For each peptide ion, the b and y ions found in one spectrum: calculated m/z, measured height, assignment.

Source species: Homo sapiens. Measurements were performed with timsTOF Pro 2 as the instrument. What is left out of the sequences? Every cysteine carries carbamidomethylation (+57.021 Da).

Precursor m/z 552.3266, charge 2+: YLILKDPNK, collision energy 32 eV
picco 277.15: 40 (b_2)
picco 358.21: 49 (y_3)
picco 390.24: 28 (b_3)
picco 473.24: 28 (y_4)
picco 503.32: 14 (b_4)
picco 601.33: 40 (y_5)
picco 631.42: 37 (b_5)
picco 714.41: 68 (y_6)
picco 746.44: 37 (b_6)
picco 827.50: 100 (y_7)
picco 940.58: 14 (y_8)
picco 957.54: 13 (b_8)

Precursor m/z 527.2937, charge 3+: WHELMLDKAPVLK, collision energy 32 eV
picco 328.23: 76 (y_6++)
picco 456.32: 34 (y_4)
picco 507.80: 66 (y_9++)
picco 527.36: 29 (y_5)
picco 628.87: 100 (y_11++)
picco 655.45: 77 (y_6)
picco 697.31: 43 (b_5)
picco 770.48: 51 (y_7)
picco 883.56: 40 (y_8)
picco 1014.60: 32 (y_9)
picco 1053.52: 33 (b_8)

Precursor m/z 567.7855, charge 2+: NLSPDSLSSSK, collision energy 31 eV
picco 315.17: 57 (b_3)
picco 321.18: 63 (y_3)
picco 608.32: 70 (y_6)
picco 723.35: 93 (y_7)
picco 820.40: 100 (y_8)
picco 901.43: 52 (b_9)
picco 907.44: 40 (y_9)
picco 1020.52: 69 (y_10)

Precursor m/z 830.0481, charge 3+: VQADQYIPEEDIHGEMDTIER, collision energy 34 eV
picco 542.26: 58 (b_5)
picco 705.32: 65 (b_6)
picco 818.40: 39 (b_7)
picco 835.87: 51 (y_14++)
picco 892.41: 100 (y_15++)
picco 893.40: 51 (y_7)
picco 950.42: 59 (y_8)
picco 973.94: 55 (y_16++)
picco 1037.97: 68 (y_17++)
picco 1095.49: 78 (y_18++)
picco 1131.01: 88 (y_19++)
picco 1444.64: 57 (y_12)

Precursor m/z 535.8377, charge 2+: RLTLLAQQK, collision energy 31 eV
picco 275.17: 100 (y_2)
picco 403.23: 68 (y_3)
picco 474.27: 54 (y_4)
picco 484.32: 38 (b_4)
picco 587.35: 83 (y_5)
picco 597.41: 72 (b_5)
picco 668.45: 87 (b_6)
picco 796.50: 35 (b_7)
picco 914.57: 46 (y_8)
picco 924.56: 80 (b_8)

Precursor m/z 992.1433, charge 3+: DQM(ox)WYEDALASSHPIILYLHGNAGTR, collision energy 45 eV
picco 244.09: 66 (b_2)
picco 391.13: 42 (b_3)
picco 518.27: 63 (y_5)
picco 575.29: 40 (y_6)
picco 577.21: 56 (b_4)
picco 712.35: 39 (y_7)
picco 712.90: 60 (y_13++)
picco 740.27: 44 (b_5)
picco 824.34: 48 (b_14++)
picco 825.43: 45 (y_8)
picco 868.47: 41 (y_16++)
picco 903.98: 100 (y_17++)
picco 960.53: 56 (y_18++)
picco 984.34: 41 (b_7)
picco 988.50: 22 (y_9)
picco 993.97: 51 (b_17++)
picco 996.04: 73 (y_19++)
picco 1053.56: 68 (y_20++)
picco 1118.08: 45 (y_21++)
picco 1199.61: 51 (y_22++)
picco 1214.66: 42 (y_11)
picco 1292.65: 62 (y_23++)
picco 1321.62: 46 (b_23++)